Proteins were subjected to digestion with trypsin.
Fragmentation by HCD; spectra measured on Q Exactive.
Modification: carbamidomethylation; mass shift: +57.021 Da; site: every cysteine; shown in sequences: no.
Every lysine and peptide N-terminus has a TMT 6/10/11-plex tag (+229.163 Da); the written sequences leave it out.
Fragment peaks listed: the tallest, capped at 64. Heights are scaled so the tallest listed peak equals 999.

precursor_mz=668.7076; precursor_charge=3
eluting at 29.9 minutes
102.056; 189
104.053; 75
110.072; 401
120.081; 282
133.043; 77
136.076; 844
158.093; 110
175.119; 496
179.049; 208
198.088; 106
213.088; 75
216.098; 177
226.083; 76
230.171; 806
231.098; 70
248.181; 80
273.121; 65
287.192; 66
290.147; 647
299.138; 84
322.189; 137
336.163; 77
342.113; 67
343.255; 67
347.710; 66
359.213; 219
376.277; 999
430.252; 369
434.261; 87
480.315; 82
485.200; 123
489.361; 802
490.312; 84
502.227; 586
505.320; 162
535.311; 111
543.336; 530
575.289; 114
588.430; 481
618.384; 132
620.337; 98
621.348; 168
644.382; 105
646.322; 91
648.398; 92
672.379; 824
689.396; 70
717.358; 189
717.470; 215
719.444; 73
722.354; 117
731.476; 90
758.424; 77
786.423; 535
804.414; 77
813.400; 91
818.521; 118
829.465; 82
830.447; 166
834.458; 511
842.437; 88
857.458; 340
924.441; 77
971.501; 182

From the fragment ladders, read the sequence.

The neutral mass is 2003.101 Da for the 3+ precursor at m/z 668.7076.

The y ladder begins at 19.018 (water plus a proton) and is read from the C-terminus:
y1 376.277: +357.259 = K(+229.16)
y2 489.361: +113.084 = L/I
y3 588.430: +99.069 = V
y4 717.470: +129.040 = E
y5 818.521: +101.051 = T
Taking the last y ion from MH+ leaves 1185.59 = a gap, left open

b ladder (N-terminus first), start = proton (1.007):
b1 359.213: +358.206 = E with the terminal +229.16
b2 430.252: +71.039 = A
b3 543.336: +113.084 = L/I
b4 672.379: +129.043 = E
b5 786.423: +114.044 = N
b6 857.458: +71.035 = A
b7 971.501: +114.043 = N

b 971.501 plus y 818.521 differs from the neutral mass plus two protons by 215.09 = a gap that fits N + T, or Q + S (order open)

Combined: EALENAN(215.09 Da)TEVLK. These steps give only the mass of each gap. L = Leu or Ile.

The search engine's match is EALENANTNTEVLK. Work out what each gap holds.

TN accounts for the 215.09 gap (calc. 215.091).
Calculated mass 2003.094 Da; observed 2003.101 Da.

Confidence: 99%
Matched peaks:
- 376.277: y1
- 489.361: y2
- 588.430: y3
- 717.470: y4
- 818.521: y5
- 359.213: b1
- 430.252: b2
- 543.336: b3
- 672.379: b4
- 786.423: b5
- 857.458: b6
- 971.501: b7
- 644.382: a4
- 758.424: a5
- 829.465: a6
- 102.056: E immonium
- 230.171: intact tag